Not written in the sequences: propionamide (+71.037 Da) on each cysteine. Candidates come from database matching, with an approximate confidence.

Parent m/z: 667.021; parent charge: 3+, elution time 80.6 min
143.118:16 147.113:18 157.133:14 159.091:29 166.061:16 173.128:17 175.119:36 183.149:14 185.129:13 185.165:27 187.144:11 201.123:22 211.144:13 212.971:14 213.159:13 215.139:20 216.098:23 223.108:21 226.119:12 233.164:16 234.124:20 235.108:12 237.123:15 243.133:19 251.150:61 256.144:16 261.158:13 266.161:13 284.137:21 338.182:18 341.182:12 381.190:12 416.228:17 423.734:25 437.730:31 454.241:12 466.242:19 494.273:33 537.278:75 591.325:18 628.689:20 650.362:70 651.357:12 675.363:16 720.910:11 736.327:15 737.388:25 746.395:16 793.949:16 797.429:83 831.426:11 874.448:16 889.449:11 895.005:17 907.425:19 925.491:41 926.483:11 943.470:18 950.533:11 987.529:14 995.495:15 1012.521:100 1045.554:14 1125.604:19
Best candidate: IHKPDPWLSQFLAQYR, probability 99%
Calculated monoisotopic mass: 1998.0476 Da | Share of listed intensity explained: 58% | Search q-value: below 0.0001 | From protein: Peroxisomal bifunctional enzyme (EHHADH, A0AAA9SND8) | Residues: 589-604 | Residues the ladder does not order: I1-H2, K3-D5, P6-W7
Fragment annotation: 157.133: int. LA-CO | 159.091: W immonium | 173.128: int. LS-CO | 175.119: y1 | 185.129: int. LA | 201.123: int. LS | 216.098: int. SQ | 233.164: int. FL-CO | 251.150: b2 | 256.144: int. PW-CO | 261.158: int. FL | 266.161: int. HK | 284.137: int. PW | 338.182: y2 | 341.182: int. KPD | 437.730: b7++ | 466.242: y3 | 494.273: b8++ | 537.278: y4 | 591.325: b5 | 650.362: y5 | 797.429: y6 | 925.491: y7 | 995.495: y8-NH3 | 1012.521: y8 | 1125.604: y9

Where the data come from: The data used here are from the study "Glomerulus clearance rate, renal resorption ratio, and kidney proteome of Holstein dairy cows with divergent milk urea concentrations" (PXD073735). The sample material stems from Bos taurus. The sample: strain: German Holstein; material: kidney cortex and medulla; medium: total mixed ration, 15% crude protein. Proteins were proteolysed with trypsin. The measurements were made on Q Exactive HF.